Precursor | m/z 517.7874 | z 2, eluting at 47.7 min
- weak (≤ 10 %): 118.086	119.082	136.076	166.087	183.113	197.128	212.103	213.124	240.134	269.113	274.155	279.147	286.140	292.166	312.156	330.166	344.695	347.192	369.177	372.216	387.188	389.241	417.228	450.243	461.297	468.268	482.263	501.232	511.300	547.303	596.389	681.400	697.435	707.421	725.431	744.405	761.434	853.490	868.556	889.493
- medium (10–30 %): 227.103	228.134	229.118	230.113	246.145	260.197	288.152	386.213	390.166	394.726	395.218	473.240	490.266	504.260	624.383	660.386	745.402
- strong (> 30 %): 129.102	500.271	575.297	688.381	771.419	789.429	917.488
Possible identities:
#1 RLM(+15.99)SALTQV | 99%
PTMs: oxidation on M3; Chemical formula: C43H79N13O14S; Calculated mass: 1033.5590 Da; Backbone bonds with an ion: 6 of 8; Taxon: Homo sapiens; Stretches of unproven order: R1-M3
Ions assigned: {"b6": 688.381, "b5": 575.297, "b7": 789.429, "b7-H2O": 771.419, "b8": 917.488, "y2-NH3": 229.118, "y2-H2O": 228.134, "b7-H2O++": 386.213, "b7++": 395.218, "TQ internal": 230.113, "a6": 660.386, "y2": 246.145, "b5++": 288.152, "b6-CH4SO": 624.383, "b4": 504.260, "b7-CH4SO": 725.431, "b5-H2O++": 279.147, "a7": 761.434, "y3-NH3": 330.166, "b8-CH4SO": 853.490, "y1": 118.086, "TQ-H2O internal": 212.103, "b8-H2O++": 450.243, "b3": 417.228, "y3": 347.192, "a5": 547.303, "a8": 889.493, "b6++": 344.695, "b5-CH4SO": 511.300}

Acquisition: Derived from Homo sapiens. The sample: extract: HLA-I bound peptides (immunoprecipitation). Protease digestion: not performed. How were the spectra acquired? On Orbitrap Fusion Lumos, using HCD.